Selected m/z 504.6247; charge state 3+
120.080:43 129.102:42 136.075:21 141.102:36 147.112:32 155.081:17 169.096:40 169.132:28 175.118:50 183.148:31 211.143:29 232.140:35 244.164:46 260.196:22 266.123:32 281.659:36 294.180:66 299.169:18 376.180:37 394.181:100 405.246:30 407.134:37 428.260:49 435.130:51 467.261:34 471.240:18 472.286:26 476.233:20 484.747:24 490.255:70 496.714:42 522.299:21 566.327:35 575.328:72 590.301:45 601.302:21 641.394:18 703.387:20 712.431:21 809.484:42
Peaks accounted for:
- 147.112: y1 +K
- 244.164: y2 +P
- 641.394: y6
- 712.431: y7 +A
- 809.484: y8 +P
- 405.246: y8^2
- 266.123: b2 +HQ
- 394.181: b3 +Q
- 590.301: b5 +PV
- 703.387: b6 +L
- 129.102: y1-H2O
- 299.169: internal GLQ
- 467.261: internal PAGLQ
- 566.327: internal PAGLQV
Sequence: HQQPVLPAGLQVPK
Match confidence: very high
Formula: C69H114N20O18
Precursor mass error: -6.4 ppm
Cleavages seen: 8 of 13
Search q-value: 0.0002
Protein: Exosome complex component 10 (Exosc10, P56960)
Organism: Mus musculus
Measured neutral mass: 1510.852 Da
Residues whose order the peaks leave open: H1-Q2, P4-V5, G9-V12

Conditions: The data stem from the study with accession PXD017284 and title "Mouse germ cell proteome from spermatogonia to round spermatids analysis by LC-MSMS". The material is from Mus musculus. Sample details: material: male germ cells; fraction: fraction 5. The digesting enzyme was trypsin. Acquired on Q Exactive HF with HCD.